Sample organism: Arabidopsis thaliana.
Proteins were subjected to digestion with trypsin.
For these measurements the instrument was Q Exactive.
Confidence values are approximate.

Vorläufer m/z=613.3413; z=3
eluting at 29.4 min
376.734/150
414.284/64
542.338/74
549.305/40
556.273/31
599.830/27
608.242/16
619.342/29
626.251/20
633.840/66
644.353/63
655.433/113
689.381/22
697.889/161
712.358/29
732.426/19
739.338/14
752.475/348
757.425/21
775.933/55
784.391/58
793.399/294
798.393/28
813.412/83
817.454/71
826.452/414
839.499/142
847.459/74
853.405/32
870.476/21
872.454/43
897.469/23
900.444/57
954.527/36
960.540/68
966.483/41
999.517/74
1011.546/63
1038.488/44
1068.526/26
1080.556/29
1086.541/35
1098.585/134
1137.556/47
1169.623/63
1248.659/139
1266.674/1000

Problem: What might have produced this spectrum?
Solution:
  SVTGVKPASGDSPLQLGPK - 0.99

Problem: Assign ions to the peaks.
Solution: y7++ (376.734), y5 (542.338), y13++ (633.840), y14-NH3++ (689.381), y14++ (697.889), y7 (752.475), y16++ (775.933), y17-H2O++ (817.454), y17++ (826.452), y8 (839.499), y9 (954.527), b11 (999.517), y10 (1011.546), b12-H2O (1068.526), y11-H2O (1080.556), b12 (1086.541), y11 (1098.585), y12 (1169.623), y13-H2O (1248.659), y13 (1266.674)